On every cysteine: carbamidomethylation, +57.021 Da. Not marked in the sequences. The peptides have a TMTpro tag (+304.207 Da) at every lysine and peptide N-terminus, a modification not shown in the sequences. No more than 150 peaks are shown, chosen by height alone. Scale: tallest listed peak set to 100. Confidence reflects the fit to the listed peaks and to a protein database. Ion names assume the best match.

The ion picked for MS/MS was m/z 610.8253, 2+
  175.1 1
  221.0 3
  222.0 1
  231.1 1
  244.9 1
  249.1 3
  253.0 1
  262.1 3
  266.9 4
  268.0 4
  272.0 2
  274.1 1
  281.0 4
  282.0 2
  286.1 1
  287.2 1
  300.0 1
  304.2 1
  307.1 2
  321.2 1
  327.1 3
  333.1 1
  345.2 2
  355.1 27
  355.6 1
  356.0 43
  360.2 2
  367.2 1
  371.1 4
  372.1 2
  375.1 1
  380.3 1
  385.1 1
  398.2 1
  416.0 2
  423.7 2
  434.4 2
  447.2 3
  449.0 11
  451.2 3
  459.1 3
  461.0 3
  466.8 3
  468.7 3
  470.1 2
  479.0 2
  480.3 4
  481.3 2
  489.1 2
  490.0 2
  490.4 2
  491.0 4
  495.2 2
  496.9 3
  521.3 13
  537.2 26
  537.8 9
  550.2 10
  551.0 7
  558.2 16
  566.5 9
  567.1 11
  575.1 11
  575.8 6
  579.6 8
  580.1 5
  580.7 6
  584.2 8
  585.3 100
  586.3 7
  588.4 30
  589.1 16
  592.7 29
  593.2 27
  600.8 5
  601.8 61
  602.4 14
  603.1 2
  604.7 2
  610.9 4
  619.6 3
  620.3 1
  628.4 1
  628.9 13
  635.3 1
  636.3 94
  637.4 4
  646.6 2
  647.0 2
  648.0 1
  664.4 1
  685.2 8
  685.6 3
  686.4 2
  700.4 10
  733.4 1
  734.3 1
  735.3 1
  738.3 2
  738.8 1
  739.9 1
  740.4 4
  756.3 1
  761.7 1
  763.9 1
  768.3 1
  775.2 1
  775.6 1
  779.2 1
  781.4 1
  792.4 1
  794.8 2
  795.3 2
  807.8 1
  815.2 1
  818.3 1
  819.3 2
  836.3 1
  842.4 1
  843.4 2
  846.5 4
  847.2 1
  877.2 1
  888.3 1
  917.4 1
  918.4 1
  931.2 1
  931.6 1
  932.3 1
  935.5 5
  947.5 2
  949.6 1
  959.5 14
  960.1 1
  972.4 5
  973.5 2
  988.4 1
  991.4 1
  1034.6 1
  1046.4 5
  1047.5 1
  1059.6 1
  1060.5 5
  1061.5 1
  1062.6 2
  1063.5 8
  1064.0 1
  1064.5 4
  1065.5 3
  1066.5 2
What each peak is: 585.3 = y5; 700.4 = y6 +D; 521.3 = b2 +TD; 636.3 = b3 +D; 846.5 = b5 +PL; 1046.4 = b7 +AE; 601.8 = p-H2O^2; 586.3 = y5+i; 637.4 = b3+i; 1047.5 = b7+i
Likeliest peptide: TDDPLAER (0.95)
Modified residues: only the fixed ones
Mass error: -0.7 ppm
Share of listed intensity explained: 34%
Cleavages seen: 4 of 7
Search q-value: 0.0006
Order not shown by the fragments: T1-D2, P4-L5, A6-E7

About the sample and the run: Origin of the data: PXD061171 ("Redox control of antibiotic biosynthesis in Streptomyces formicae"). Sample organism: Streptomyces formicae. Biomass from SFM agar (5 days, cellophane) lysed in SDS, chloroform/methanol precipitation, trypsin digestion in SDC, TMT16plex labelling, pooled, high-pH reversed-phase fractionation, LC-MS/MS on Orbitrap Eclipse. Sample conditions: material: whole-cell biomass; medium: SFM agar; time: 5 days growth. Proteins were proteolysed with trypsin. Note that the data were acquired on Orbitrap Eclipse with CID fragmentation. Fragment tolerance: 0.5 m/z.